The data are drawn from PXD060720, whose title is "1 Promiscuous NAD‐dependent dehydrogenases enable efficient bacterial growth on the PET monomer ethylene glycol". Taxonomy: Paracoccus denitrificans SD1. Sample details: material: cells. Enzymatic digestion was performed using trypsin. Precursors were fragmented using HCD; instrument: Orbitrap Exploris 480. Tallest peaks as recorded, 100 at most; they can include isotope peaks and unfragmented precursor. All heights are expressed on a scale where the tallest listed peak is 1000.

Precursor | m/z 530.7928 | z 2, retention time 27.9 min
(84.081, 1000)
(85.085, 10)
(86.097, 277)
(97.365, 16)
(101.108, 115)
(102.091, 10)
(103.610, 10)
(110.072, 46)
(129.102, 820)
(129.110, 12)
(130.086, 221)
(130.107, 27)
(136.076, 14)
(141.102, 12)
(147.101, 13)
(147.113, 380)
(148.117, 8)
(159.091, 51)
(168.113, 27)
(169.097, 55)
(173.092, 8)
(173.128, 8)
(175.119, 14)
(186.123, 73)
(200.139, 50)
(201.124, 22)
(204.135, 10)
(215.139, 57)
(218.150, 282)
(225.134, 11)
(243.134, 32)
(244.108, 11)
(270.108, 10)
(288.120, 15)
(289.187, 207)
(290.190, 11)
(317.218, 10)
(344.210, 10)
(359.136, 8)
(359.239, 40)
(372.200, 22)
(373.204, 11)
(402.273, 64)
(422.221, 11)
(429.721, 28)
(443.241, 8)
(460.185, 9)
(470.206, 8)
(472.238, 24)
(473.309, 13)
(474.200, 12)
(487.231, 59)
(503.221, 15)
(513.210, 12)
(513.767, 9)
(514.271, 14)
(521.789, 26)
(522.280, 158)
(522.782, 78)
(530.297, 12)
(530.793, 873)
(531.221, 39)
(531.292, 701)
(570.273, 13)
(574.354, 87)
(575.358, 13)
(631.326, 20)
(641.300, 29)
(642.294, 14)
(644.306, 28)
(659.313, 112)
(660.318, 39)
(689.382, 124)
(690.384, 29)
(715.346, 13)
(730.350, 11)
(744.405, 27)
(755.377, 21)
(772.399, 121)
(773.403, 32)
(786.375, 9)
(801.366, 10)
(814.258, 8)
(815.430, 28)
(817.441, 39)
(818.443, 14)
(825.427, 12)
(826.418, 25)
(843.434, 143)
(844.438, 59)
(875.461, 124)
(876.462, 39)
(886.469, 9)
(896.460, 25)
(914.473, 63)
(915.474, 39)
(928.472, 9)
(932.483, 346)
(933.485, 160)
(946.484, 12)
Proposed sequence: KGWDTAIAAK
Assignment confidence: confident
Mods: none
Molecular formula: C48H77N13O14
Monoisotopic mass: 1059.5713 Da
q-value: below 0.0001
Protein: Fumarate hydratase class II (fumC, A1B3A9)
Organism: Paracoccus denitrificans
Precursor neutral mass: 1059.571 Da
Peak annotations:
ion	m/z
immonium K-17	84.08
immonium K-17 M+1	85.09
immonium L/I	86.10
a1	101.11
y1-18	129.10
y1-17	130.09
y1-18 M+1	130.11
y1	147.11
y1 M+1	148.12
immonium W	159.09
b2-18	168.11
b2-17	169.10
int. TA	173.09
b2	186.12
y2-18	200.14
y2-17	201.12
y2	218.15
int. GW	244.11
int. DTA-18	270.11
int. DTA	288.12
y3	289.19
y3 M+1	290.19
a3	344.21
int. GWD	359.14
b3	372.20
b3 M+1	373.20
y4	402.27
b8^2	422.22
y8-17^2	429.72
int. GWDT	460.19
b4-17	470.21
y5	473.31
int. WDTA	474.20
b4	487.23
prec-18^2	521.79
prec-17^2	522.28
prec-17^2 M+1	522.78
prec^2	530.79
prec^2 M+1	531.29
y6	574.35
y6 M+1	575.36
b6-18	641.30
b6	659.31
b6 M+1	660.32
y7	689.38
y7 M+1	690.38
a7	744.41
b7-17	755.38
b7	772.40
b7 M+1	773.40
b8-18	825.43
b8	843.43
b8 M+1	844.44
y8	875.46
y8 M+1	876.46
b9-18	896.46
b9	914.47
b9 M+1	915.47
y9	932.48
y9 M+1	933.49